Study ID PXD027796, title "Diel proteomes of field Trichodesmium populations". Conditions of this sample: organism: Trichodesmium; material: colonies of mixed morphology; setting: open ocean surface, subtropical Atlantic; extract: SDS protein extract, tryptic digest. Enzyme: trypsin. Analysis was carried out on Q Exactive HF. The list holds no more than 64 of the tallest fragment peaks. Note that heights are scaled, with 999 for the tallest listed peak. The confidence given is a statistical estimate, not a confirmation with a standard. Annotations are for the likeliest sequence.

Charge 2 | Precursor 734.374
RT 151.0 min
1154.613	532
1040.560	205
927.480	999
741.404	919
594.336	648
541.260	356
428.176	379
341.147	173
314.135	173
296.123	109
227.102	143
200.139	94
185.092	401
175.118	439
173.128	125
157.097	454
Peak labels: 157.097 a2 | 175.118 y1 | 185.092 b2 | 227.102 int(PQ[Deamidated]) | 296.123 b3-H2O | 314.135 b3 | 341.147 int(PQ[Deamidated]N) | 428.176 b4 | 541.260 b5 | 594.336 y5 | 741.404 y6 | 927.480 y7 | 1040.560 y8 | 1154.613 y9
Suggested sequence: SPQ[Deamidated]NLWFGFSKR
Est. probability: 99%
Alternative assignments: none found
PTMs: deamidation on Q3 | Calculated mass: 1466.7306 Da | Share of listed intensity explained: 96% | Bond coverage: 7 of 11 | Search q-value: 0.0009 | Neutral mass: 1466.733 Da